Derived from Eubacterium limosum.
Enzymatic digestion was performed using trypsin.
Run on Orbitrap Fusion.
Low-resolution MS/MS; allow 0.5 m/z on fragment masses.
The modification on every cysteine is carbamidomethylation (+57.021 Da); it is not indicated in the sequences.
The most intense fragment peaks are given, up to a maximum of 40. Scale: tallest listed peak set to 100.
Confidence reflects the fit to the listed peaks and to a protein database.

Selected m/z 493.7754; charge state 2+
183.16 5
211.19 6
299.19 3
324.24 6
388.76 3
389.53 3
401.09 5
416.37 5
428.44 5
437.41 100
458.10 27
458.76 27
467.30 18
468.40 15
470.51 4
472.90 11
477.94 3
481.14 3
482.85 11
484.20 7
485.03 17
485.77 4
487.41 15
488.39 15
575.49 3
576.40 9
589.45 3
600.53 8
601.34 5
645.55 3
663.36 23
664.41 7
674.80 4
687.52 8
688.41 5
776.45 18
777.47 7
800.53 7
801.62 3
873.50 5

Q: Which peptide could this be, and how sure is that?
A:
  LPLSCGLAR (secure, 99%)

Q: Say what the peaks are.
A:
y(4) 416.37
y(5) +C 576.40
y(6) +S 663.36
y(7) +L 776.45
y(7)(2+) 388.76
y(8) +P 873.50
y(8)(2+) 437.41
b(2) +LP 211.19
b(3) +L 324.24
a(2) 183.16
precursor-H2O(2+) 485.03
y(6) 13C 664.41
y(7) 13C 777.47

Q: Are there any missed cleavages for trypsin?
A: The peptide contains none.

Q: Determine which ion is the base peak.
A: m/z 437.41 = y(8)(2+); the last 8 residues (PLSCGLAR), charge 2+.

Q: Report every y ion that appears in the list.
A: y4, y5, y6, y7 and y8.